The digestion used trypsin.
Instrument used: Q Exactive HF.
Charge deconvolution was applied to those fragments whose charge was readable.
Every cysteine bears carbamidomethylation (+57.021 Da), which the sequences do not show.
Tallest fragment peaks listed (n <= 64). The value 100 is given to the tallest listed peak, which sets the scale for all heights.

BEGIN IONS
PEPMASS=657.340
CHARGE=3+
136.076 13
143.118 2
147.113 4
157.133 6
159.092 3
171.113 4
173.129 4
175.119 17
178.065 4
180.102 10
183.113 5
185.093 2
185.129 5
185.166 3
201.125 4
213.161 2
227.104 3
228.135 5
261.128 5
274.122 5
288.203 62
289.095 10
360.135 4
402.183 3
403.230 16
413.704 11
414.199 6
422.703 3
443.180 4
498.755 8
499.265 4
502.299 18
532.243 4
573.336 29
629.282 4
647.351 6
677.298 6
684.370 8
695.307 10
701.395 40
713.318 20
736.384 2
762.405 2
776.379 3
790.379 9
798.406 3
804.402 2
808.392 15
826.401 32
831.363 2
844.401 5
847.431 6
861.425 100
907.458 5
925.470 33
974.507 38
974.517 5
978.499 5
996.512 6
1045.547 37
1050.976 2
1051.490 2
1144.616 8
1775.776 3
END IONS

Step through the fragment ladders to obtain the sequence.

The neutral mass calculated from the precursor m/z 657.340 and charge 3+ is 1968.998 Da.

y ions read from the C-terminal end; the starting point is water plus a proton (19.018):
y1 175.119: +156.101 = R
y2 288.203: +113.084 = L/I
y3 403.230: +115.027 = D
y4 502.299: +99.069 = V
y5 573.336: +71.037 = A
y6 701.395: +128.059 = Q
y7 861.425: +160.030 = C(+57.02)
y8 974.507: +113.082 = L/I
y9 1045.547: +71.040 = A
y10 1144.616: +99.069 = V
Step from the final y ion to the whole peptide (MH+): 825.39 = residues not identified by this step

b ladder as read from the N-terminus, with a proton (1.007) as the base:
b2 261.128: +260.121 = a gap, perhaps L/I + M(+15.99), or P + Y
b ion 713.318: +452.190 = residues not identified by this step
b ion 826.401: +113.083 = L/I
b ion 925.470: +99.069 = V
b ion 996.512: +71.042 = A

Sequence with mass gaps: [260.121][452.190]LVALCQAVDLR. Mass does not tell L from I, so L stands for either.

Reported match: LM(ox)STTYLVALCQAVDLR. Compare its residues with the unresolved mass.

260.121 Da is LM(ox), whose residues add up to 260.119.
452.190 Da is STTY, whose residues add up to 452.191.
Calculated mass 1969.001 Da; observed 1968.998 Da.

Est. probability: 0.99
Fragment annotation:
  175.119 y_1
  288.203 y_2
  403.230 y_3
  502.299 y_4
  573.336 y_5
  701.395 y_6
  861.425 y_7
  974.507 y_8
  1045.547 y_9
  1144.616 y_10
  261.128 b_2
  713.318 b_6
  826.401 b_7
  925.470 b_8
  996.512 b_9
  684.370 y_6-NH3
  844.401 y_7-NH3
  422.703 y_7-NH3++
  532.243 b_5-H2O
  695.307 b_6-H2O
  762.405 b_7-CH4SO
  808.392 b_7-H2O
  907.458 b_8-H2O
  978.499 b_9-H2O
  798.406 a_7
  143.118 VA-CO internal
  157.133 AL-CO internal
  171.113 VA internal
  185.129 AL internal
  185.166 LV-CO internal
  213.161 LV internal
  274.122 LC internal
  289.095 CQ internal
  360.135 CQA internal
  402.183 LCQ internal
  414.199 QAVD internal
  136.076 Imm-Y